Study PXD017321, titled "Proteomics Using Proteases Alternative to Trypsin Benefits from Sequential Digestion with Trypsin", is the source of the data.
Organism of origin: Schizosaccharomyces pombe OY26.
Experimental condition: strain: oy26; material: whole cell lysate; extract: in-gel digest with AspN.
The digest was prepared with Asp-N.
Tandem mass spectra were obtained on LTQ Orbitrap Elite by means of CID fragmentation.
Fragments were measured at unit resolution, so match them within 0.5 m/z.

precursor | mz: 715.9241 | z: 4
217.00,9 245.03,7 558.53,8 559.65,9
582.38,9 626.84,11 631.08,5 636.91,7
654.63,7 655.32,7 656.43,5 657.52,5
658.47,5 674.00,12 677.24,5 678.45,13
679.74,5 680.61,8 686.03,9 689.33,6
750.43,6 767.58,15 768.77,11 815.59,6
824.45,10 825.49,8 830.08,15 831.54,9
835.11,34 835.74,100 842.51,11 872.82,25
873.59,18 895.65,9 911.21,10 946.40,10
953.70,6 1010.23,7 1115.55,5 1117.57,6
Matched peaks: 558.53 y5 | 657.52 y6 +V | 842.51 y8 +QG | 1117.57 y10 +FQ | 559.65 y10^2 | 835.11 y22^3 | 245.03 b2 +ML | 946.40 b16^2 | 1010.23 b17^2 +Q | 674.00 b17^3 | 824.45 y8-H2O | 953.70 y9-NH3 | 217.00 a2 | 582.38 b15^3 or b10-H2O^2 | 872.82 b15^2 or y23^3
Call: MLIPKENRKAIHQALFQQGVLVAKK (90%)
Precursor mass error: +1.4 ppm
Share of listed intensity explained: 36%
Backbone bonds with an ion: 7 of 24
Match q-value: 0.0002
Protein match: Small ribosomal subunit protein eS10B (rps1002, O13614)
Protein's organism: Schizosaccharomyces pombe